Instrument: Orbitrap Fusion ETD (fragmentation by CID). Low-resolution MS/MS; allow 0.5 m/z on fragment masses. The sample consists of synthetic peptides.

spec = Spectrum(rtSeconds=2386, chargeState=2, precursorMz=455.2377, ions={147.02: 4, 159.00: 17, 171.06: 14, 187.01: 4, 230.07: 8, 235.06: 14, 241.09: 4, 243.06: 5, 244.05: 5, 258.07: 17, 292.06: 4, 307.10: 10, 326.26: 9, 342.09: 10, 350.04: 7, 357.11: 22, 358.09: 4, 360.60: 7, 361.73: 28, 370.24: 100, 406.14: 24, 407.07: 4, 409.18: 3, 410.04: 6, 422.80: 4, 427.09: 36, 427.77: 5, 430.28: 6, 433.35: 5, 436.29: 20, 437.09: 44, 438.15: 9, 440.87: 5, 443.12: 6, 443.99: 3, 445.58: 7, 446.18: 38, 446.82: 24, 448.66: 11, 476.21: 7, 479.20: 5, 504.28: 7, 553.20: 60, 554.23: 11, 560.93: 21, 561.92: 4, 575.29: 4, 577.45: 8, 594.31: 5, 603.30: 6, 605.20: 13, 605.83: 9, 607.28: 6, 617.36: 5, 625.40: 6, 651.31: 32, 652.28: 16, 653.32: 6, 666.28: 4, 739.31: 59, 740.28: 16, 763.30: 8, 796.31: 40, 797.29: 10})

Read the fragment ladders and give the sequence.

The precursor, m/z 455.2377 with charge state 2+, has neutral mass 908.461 Da.

Reading the y ions from the C-terminus, with water plus a proton (19.018) as the start:
y1 147.02: +128.00 = K/Q
y2 307.10: +160.08 = C(+57.02)
y3 406.14: +99.04 = V
y4 553.20: +147.06 = F
y5 739.31: +186.11 = W
y6 796.31: +57.00 = G
End of the y ladder to MH+: 113.16 = L/I

From the N-terminus, the b series, with one proton (1.007) as its origin:
b2 171.06: +170.05 = possibly A + V, or G + L/I
b3 357.11: +186.05 = W
b4 504.28: +147.17 = F
b5 603.30: +99.02 = V
b6 763.30: +160.00 = C(+57.02)
What is left from the last b ion to MH+ less water: 128.16 = K/Q

The match is LGWFVC[+57.0215]K (calculated mass 908.458 Da). The ladders do not distinguish L from I or K from Q.

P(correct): 99%
Peak annotations: 147.02 [y1]; 159.00 [immonium W]; 171.06 [b2]; 307.10 [y2]; 357.11 [b3]; 358.09 [b3 M+1]; 370.24 [y5++]; 406.14 [y3]; 407.07 [y3 M+1]; 446.18 [p-H2O++]; 476.21 [a4]; 504.28 [b4]; 553.20 [y4]; 554.23 [y4 M+1]; 575.29 [a5]; 603.30 [b5]; 739.31 [y5]; 740.28 [y5 M+1]; 763.30 [b6]; 796.31 [y6]; 797.29 [y6 M+1]